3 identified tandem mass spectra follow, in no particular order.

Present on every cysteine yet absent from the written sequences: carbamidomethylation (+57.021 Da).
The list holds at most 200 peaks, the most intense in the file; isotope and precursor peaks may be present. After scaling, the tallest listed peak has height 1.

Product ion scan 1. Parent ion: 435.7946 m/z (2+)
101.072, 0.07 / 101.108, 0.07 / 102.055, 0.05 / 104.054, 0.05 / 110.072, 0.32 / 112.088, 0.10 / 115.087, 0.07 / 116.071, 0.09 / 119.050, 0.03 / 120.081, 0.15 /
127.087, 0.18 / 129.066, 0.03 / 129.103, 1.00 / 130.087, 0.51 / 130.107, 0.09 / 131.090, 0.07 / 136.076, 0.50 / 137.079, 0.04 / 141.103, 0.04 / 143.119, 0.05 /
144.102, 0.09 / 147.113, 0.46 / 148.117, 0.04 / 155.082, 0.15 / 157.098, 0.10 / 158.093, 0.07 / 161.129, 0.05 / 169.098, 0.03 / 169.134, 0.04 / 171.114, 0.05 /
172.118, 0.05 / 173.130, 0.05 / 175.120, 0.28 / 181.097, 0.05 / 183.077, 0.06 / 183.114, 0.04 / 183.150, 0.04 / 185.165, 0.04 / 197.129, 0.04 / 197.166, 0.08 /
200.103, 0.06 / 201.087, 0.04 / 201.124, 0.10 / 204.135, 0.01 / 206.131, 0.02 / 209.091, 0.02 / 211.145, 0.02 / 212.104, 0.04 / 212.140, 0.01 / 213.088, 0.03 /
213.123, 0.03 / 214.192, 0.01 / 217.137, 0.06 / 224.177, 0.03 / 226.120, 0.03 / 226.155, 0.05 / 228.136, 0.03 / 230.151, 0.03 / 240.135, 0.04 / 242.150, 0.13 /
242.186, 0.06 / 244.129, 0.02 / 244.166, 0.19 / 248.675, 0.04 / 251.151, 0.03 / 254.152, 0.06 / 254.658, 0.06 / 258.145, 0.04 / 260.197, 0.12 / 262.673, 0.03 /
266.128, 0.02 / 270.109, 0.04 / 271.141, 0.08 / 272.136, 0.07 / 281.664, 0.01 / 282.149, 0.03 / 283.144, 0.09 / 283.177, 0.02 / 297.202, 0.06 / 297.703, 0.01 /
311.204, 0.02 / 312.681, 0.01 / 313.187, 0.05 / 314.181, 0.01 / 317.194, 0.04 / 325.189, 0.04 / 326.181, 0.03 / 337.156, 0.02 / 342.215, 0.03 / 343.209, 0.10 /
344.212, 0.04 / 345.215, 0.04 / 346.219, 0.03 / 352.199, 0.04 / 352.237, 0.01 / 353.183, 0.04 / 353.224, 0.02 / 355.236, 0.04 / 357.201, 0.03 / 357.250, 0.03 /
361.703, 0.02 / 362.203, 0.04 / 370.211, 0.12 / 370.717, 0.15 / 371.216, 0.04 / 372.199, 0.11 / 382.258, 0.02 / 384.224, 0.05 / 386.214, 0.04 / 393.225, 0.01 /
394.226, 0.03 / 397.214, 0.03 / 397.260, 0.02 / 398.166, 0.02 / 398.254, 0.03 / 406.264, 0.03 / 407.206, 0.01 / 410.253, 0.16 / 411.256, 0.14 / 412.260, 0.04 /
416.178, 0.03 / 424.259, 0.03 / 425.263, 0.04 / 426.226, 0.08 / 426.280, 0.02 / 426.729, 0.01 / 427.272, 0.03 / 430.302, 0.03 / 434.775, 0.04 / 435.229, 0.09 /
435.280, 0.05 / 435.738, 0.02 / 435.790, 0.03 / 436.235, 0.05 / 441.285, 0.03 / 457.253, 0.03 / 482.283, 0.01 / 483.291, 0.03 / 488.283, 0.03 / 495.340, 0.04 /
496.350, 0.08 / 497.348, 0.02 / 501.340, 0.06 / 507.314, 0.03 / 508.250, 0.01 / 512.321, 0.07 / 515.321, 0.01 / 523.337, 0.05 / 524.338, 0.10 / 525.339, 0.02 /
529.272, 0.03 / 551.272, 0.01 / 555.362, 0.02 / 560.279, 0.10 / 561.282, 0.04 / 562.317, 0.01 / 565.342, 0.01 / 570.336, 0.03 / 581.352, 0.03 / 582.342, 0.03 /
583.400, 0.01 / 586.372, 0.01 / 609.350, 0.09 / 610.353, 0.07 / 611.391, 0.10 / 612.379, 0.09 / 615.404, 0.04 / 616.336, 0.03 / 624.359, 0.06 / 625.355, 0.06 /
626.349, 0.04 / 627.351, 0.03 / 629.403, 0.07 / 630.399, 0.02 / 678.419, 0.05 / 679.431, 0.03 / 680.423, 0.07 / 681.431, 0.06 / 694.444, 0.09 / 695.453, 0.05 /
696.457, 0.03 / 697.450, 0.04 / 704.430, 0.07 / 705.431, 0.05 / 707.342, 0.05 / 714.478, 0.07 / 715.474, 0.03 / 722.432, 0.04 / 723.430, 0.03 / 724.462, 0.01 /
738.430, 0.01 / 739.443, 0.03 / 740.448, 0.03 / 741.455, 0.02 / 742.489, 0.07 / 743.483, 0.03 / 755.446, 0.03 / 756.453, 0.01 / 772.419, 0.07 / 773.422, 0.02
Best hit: KLQAAVLK - very strong
Mods: none
Elemental formula: C40H75N11O10
Precursor error: +5.5 ppm
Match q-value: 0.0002
Neutral mass: 869.575 Da
Order not shown by the fragments: none
Ions assigned:
immonium Q 101.072
a1 101.108
y1-H2O 129.103
y1-NH3 130.087
y1-H2O iso1 130.107
y1-NH3 iso1 131.090
y1 147.113
y1 iso1 148.117
b4-H2O^2+ 212.140
a2 214.192
b2-H2O 224.177
b2 242.186
y2 260.197
b3-H2O 352.237
b3-NH3 353.224
b4-NH3 424.259
precursor-NH3^2+ 427.272
y4 430.302
precursor^2+ 435.790
b4 441.285
y5 501.340
b5 512.321
b6 611.391
y6-NH3 612.379
y6 629.403
b7 724.462
y7 742.489

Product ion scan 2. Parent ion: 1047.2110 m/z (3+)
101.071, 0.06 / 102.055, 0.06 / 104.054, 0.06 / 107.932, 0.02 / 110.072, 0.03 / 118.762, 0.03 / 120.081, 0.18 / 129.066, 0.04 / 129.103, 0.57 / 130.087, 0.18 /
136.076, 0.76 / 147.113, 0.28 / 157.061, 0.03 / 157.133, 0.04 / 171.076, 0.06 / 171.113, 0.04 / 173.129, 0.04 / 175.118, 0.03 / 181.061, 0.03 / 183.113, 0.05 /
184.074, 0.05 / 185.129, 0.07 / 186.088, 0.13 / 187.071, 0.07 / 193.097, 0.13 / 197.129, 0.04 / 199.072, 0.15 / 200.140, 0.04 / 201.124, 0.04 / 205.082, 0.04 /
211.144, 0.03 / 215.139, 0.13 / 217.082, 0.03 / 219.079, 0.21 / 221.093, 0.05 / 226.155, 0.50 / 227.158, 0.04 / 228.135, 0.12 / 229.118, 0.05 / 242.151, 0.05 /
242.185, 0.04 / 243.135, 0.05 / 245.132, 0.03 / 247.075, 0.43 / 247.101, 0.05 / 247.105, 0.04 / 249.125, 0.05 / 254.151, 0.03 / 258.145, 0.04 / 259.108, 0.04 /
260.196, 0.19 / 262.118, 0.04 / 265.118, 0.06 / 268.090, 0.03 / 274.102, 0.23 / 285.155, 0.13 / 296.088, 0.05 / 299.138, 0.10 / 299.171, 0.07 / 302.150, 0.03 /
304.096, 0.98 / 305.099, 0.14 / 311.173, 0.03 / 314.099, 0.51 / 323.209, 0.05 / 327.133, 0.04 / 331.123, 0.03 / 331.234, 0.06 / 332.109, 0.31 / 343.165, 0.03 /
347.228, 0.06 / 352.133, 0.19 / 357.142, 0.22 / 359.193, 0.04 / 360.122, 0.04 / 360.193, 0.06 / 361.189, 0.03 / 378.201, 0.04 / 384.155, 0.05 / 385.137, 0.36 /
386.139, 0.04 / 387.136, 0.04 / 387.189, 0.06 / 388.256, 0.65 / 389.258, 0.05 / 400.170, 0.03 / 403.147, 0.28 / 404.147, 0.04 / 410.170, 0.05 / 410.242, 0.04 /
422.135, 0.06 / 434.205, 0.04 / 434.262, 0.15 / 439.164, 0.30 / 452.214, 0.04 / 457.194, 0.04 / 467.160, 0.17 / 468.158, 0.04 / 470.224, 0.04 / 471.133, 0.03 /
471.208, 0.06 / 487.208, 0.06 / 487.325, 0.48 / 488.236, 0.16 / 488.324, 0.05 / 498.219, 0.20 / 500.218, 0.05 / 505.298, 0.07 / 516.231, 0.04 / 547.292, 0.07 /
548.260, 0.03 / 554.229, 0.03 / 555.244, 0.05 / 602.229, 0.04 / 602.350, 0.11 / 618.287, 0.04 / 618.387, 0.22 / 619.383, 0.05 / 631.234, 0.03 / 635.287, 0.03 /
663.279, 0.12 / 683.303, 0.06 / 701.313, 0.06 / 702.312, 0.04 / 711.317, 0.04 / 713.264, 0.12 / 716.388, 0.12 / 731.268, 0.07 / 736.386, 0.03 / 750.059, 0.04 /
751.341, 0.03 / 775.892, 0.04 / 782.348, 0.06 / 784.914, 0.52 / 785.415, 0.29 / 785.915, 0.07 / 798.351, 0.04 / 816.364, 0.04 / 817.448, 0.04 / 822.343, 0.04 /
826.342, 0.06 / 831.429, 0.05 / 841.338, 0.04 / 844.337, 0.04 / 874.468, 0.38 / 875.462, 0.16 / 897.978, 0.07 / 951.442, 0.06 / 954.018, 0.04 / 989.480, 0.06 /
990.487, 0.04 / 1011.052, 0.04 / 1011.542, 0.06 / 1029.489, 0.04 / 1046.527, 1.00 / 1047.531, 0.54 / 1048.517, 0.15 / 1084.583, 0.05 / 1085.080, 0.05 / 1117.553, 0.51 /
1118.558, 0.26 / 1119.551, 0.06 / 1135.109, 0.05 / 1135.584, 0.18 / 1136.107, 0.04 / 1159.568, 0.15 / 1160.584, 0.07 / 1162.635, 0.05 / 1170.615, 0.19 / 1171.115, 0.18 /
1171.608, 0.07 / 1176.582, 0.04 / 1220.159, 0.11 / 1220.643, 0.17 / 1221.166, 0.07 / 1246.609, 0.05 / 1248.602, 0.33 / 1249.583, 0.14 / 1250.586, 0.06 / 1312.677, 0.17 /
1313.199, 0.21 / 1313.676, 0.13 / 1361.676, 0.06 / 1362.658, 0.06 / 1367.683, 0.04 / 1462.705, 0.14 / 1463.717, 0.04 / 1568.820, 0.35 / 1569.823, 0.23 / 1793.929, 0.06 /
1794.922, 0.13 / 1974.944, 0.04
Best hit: ESDALGQVATFNLPKPPKSPEEADLASSLK - very strong
Mods: none
Elemental formula: C138H223N35O48
Precursor error: +0.9 ppm
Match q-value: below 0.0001
Neutral mass: 3138.611 Da
Order not shown by the fragments: E1-S2, G6-Q7, L13-K15, P17-K18, P20-D24
Ions assigned:
immonium Q 101.071
a1 102.055
immonium F 120.081
y1-H2O 129.103
y1-NH3 130.087
y1 147.113
b2-H2O 199.072
b2 217.082
int ALG 242.151
y2-H2O 242.185
y2 260.196
int SDA 274.102
int GQV 285.155
int LGQ 299.171
b3-H2O 314.099
int PKP 323.209
b3 332.109
y3 347.228
int LASS 359.193
b4-H2O 385.137
b4-H2O iso1 386.139
int SDAL 387.189
b4 403.147
b4 iso1 404.147
int PPKS 410.242
int ATFN 434.205
y4 434.262
a5 488.236
b5-H2O 498.219
y5 505.298
b5 516.231
b6-H2O 555.244
y6 618.387
b7-H2O 683.303
b7 701.313
b7 iso1 702.312
y7-NH3 716.388
y14^2+ 736.386
y15^2+ 784.914
y15^2+ iso1 785.415
y15^2+ iso2 785.915
b17-H2O^2+ 874.468
y18^2+ 954.018
y19^2+ 1011.052
y20^2+ 1084.583
y20^2+ iso1 1085.080
y21^2+ 1135.109
y11 1159.568
y22^2+ 1170.615
y22^2+ iso1 1171.115
y22^2+ iso2 1171.608
y23^2+ 1220.159
y12 1246.609
y15 1568.820
y15 iso1 1569.823

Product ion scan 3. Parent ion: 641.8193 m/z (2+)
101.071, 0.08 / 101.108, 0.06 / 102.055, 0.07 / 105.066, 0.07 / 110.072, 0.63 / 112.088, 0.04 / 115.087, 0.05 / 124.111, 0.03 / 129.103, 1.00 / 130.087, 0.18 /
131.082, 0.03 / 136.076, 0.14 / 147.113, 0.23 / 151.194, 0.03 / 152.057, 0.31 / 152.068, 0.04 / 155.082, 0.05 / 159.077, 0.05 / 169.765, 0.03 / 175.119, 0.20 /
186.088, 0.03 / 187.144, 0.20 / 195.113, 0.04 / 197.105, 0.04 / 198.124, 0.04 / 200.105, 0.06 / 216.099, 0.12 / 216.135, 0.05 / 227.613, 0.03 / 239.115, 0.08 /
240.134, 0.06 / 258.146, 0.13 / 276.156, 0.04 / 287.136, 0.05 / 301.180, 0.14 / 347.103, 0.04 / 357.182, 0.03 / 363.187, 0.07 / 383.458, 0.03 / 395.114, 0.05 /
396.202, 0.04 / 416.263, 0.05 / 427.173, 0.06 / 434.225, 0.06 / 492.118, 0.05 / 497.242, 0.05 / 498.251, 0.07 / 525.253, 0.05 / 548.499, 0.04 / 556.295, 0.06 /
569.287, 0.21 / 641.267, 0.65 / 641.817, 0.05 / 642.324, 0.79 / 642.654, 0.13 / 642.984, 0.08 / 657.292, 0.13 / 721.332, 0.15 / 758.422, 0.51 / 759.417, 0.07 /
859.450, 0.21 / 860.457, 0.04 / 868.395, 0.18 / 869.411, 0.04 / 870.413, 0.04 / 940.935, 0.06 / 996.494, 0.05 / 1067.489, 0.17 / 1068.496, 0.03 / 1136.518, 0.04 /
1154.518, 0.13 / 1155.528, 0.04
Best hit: KSAQFGTEASEK - very strong
Mods: none
Elemental formula: C54H87N15O21
Precursor error: +3.1 ppm
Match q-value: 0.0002
Neutral mass: 1281.624 Da
Order not shown by the fragments: A3-Q4, G6-E8
Ions assigned:
immonium Q 101.071
a1 101.108
immonium E 102.055
y1-H2O 129.103
y1-NH3 130.087
y1 147.113
b2-H2O 198.124
b2 216.135
y2-H2O 258.146
y2 276.156
int SAQ 287.136
y3 363.187
y4 434.225
y10-H2O^2+ 525.253
precursor^2+ 641.817
y7 721.332
y8 868.395
y10 1067.489
y10 iso1 1068.496
b11 1136.518
y11 1154.518
y11 iso1 1155.528

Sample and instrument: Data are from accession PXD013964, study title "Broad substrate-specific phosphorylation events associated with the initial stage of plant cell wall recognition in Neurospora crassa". Sample from Neurospora crassa. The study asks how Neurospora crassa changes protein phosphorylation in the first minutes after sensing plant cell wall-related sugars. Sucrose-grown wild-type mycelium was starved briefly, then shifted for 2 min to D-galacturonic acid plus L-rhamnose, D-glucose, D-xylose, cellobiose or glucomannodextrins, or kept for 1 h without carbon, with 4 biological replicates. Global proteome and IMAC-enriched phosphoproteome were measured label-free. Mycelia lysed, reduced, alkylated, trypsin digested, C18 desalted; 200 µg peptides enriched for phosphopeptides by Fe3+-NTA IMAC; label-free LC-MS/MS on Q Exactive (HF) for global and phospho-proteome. The sample: strain: FGSC 2489; genotype: wild type; medium: Vogel's salts, pre-grown on 2% sucrose; treatment: cellobiose; dose: 0.5%; time: 2 minute. The digestion used trypsin.